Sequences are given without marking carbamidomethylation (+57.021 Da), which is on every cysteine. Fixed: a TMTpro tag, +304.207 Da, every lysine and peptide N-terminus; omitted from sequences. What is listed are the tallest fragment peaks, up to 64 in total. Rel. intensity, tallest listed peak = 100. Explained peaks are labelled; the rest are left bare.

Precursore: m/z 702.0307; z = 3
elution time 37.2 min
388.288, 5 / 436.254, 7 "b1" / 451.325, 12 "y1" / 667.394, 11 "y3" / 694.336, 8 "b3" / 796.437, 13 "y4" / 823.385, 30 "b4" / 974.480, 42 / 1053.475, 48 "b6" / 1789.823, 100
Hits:
#1 MEEETEVRESEK - high
Mods: only the fixed ones; Chemical formula: C75[13C]14H148N18[15N]4O33S; Calculated monoisotopic mass: 2103.0651 Da; Error: +2.5 ppm; Intensity explained: 47%; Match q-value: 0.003; Protein: Pinin (PNN, Q9H307); Species: Homo sapiens; Neutral mass: 2103.070 Da

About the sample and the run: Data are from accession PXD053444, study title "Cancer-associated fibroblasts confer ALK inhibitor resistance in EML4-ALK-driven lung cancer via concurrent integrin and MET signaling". Taxon: Homo sapiens. Sample conditions: run type: fraction series; extract: whole proteome (no phospho-enrichment); tmt channels: vehicle (DMSO) or ALK inhibitor (AL1), monoculture or coculture with fibroblasts, 4 replicates each; fraction: 02. Proteolytic enzyme: trypsin. Tandem mass spectra were obtained on Q Exactive.